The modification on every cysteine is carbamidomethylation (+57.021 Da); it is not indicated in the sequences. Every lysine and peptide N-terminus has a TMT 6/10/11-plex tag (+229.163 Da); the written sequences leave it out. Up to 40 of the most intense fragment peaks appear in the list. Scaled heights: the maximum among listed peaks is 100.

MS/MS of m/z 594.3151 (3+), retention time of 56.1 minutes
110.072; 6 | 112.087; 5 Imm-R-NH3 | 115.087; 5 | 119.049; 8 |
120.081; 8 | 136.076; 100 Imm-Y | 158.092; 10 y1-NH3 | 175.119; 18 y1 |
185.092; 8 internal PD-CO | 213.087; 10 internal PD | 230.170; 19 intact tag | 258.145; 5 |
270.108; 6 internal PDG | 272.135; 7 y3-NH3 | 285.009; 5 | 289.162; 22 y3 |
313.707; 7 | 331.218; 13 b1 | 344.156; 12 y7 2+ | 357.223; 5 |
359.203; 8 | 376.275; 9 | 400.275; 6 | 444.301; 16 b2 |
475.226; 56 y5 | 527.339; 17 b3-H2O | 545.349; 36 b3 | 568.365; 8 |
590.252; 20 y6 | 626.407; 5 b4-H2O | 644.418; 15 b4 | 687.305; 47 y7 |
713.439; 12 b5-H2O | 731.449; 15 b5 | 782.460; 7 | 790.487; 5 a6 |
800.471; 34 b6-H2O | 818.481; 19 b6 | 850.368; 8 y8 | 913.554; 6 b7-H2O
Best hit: TITVSSLYPDGEGGR
Estimated probability: 99%
Modified residues: only the fixed ones
Chemical formula: C74[13C]4H126N19[15N]O27
Mass error: +1.6 ppm
Bonds covered: 12 of 14
Species: Homo sapiens
Measured neutral mass: 1779.923 Da
Peptide ends: one end was not made by the enzyme
Order not shown by the fragments: G11-E12

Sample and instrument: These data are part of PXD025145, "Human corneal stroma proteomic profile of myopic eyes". Derived from Homo sapiens. Recorded for this sample: run type: fraction series; material: corneal stroma tissue (surgical lenticule); clinical group: myopia; tmt channels: low myopia (3 pools) and high myopia (3 pools); fraction: fraction 5. The proteins had been digested by trypsin. Mass spectrometer: Q Exactive. Fragmentation method: HCD.